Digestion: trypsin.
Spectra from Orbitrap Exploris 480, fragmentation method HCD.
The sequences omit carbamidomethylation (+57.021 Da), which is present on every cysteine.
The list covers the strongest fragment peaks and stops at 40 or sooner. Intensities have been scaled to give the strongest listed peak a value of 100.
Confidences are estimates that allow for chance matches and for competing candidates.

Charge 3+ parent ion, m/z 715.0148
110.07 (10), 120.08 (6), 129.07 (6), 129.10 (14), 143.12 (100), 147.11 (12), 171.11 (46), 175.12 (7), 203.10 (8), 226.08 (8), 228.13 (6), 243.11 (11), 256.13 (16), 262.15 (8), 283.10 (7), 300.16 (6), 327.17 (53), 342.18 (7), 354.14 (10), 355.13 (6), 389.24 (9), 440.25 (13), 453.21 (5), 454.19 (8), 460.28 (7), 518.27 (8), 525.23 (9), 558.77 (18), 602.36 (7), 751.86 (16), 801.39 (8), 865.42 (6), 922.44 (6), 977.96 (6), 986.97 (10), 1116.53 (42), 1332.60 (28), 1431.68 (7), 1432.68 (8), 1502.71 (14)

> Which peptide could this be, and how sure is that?
AVENGAVAVSEPEDKEWGQK (near certain, 99%)

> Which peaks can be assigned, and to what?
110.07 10 unassigned
120.08 6 unassigned
129.07 6 internal GA
129.10 14 y(1)-H2O
143.12 100 a(2)
147.11 12 y(1)
171.11 46 b(2)
175.12 7 unassigned
203.10 8 unassigned
226.08 8 unassigned
228.13 6 internal GAV
243.11 11 internal NGA
256.13 16 unassigned
262.15 8 unassigned
283.10 7 unassigned
300.16 6 b(3)
327.17 53 unassigned
342.18 7 internal NGAV
354.14 10 unassigned
355.13 6 unassigned
389.24 9 unassigned
440.25 13 unassigned
453.21 5 b(5)-H2O
454.19 8 b(5)-NH3
460.28 7 unassigned
518.27 8 y(4)
525.23 9 b(6)-NH3
558.77 18 y(9)++
602.36 7 unassigned
751.86 16 y(13)++
801.39 8 y(14)++
865.42 6 y(16)++
922.44 6 y(17)++
977.96 6 y(18)-H2O++
986.97 10 y(18)++
1116.53 42 y(9)
1332.60 28 y(11)
1431.68 7 y(12)
1432.68 8 y(12) M+1
1502.71 14 y(13)